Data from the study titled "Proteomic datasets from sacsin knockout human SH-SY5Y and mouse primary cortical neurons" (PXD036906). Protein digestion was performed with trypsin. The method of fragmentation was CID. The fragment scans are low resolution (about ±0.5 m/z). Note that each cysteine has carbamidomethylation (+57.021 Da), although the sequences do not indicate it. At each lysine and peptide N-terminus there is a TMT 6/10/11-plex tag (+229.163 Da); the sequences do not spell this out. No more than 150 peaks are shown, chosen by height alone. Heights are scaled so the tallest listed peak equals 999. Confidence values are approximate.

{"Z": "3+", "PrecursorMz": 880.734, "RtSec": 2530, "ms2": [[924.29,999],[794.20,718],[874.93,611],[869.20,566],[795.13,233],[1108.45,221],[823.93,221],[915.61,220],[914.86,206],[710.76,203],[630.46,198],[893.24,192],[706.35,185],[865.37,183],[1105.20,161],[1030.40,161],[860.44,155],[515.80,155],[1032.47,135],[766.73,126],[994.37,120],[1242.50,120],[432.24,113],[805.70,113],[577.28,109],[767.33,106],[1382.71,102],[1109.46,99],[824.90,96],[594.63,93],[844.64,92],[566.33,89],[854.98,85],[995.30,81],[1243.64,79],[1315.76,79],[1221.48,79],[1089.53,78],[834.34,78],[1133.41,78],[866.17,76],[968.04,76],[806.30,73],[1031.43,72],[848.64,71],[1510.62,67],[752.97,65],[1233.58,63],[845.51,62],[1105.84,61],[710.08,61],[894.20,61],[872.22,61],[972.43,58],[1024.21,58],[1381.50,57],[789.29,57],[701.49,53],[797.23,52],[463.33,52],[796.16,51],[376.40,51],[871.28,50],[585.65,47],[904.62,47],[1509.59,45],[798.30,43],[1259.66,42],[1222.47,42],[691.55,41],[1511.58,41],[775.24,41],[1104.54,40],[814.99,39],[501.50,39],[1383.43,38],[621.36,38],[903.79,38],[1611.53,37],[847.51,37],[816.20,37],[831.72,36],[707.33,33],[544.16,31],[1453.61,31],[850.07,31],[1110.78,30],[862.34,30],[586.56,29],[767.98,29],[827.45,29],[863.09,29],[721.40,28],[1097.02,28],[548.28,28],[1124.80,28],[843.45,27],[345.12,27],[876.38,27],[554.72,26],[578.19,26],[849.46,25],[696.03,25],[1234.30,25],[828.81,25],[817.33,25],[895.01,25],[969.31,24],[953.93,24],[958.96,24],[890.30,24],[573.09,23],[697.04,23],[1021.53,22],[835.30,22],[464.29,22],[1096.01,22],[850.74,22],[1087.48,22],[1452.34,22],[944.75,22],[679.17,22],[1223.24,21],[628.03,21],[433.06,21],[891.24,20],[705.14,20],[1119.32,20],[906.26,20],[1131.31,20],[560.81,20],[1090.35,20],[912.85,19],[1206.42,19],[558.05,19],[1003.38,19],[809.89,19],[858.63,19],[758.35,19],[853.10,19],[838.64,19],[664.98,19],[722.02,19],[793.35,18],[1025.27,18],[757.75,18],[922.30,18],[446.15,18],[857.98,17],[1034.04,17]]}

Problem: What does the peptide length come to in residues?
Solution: Peptide length = 19 residues.

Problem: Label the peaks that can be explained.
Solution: [(463.33, "y2"), (577.28, "y3"), (706.35, "y4"), (834.34, "y5"), (994.37, "y6"), (1108.45, "y7"), (1221.48, "y8"), (1381.50, "y9"), (1509.59, "y11"), (805.70, "y12++"), (924.29, "y14++"), (1105.20, "y17++"), (432.24, "b2"), (679.17, "b4"), (794.20, "b5"), (893.24, "b6"), (1030.40, "b7"), (515.80, "b7++"), (566.33, "b8++"), (594.63, "b9++"), (630.46, "b10++"), (710.76, "b11++"), (766.73, "b12++"), (823.93, "b13++"), (903.79, "b14++"), (1032.47, "b16++"), (914.86, "y14-H2O++"), (865.37, "a6 or y13-H2O++"), (433.06, "b2 isotope"), (578.19, "y3 isotope"), (707.33, "y4 isotope"), (795.13, "b5 isotope"), (835.30, "y5 isotope"), (894.20, "b6 isotope"), (995.30, "y6 isotope"), (1031.43, "b7 isotope"), (1109.46, "y7 isotope"), (1222.47, "y8 isotope")]

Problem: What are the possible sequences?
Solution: SDSCDVHTGACLNCQENSK, probability 0.99

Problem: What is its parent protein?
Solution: Multiple epidermal growth factor-like domains protein 9 (Megf9, Q8BH27), residues 305 to 323.

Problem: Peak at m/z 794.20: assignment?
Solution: Assignment for m/z 794.20: b5, i.e. the first 5 residues (SDSCD), charge 1+.

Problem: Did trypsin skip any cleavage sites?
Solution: There are none.